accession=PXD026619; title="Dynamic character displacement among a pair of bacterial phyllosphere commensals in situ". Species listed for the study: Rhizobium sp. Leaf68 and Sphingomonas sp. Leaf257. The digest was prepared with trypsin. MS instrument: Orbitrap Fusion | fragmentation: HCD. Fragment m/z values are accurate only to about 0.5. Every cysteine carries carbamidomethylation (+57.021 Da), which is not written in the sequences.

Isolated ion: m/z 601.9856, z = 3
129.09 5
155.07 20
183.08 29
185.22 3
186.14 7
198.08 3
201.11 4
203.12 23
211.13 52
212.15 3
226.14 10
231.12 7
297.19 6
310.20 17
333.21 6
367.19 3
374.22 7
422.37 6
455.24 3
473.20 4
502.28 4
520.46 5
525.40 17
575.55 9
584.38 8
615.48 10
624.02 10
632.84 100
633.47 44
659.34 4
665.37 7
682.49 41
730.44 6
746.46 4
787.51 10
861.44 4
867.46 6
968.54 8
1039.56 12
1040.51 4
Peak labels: y12++ (632.84), y13++ (682.49), a2 (203.12), y15+++ (525.40), b3-H2O (310.20), y10 (1039.56), y12-H2O++ (624.02), y11-H2O++ (575.55), y11++ (584.38), y9 (968.54), y6 (665.37), y4 (374.22), b2 (231.12), y6++ (333.21), y8 (867.46), y10++ (520.46), y10 isotope (1040.51), y5 (502.28)
Best candidate: VMPIVPQATSDYKAAGR 99%
Monoisotopic mass: 1802.9349 Da
Precursor mass error: +0.0 ppm
Intensity explained: 55%
Cleavages seen: 10 of 16
Source protein: 6-phosphogluconolactonase (pgl, A0ABU5LP17)
Position in protein: 98-114
Order taken from the database: V1-M2, P3-I4, S10-D11, A14-R17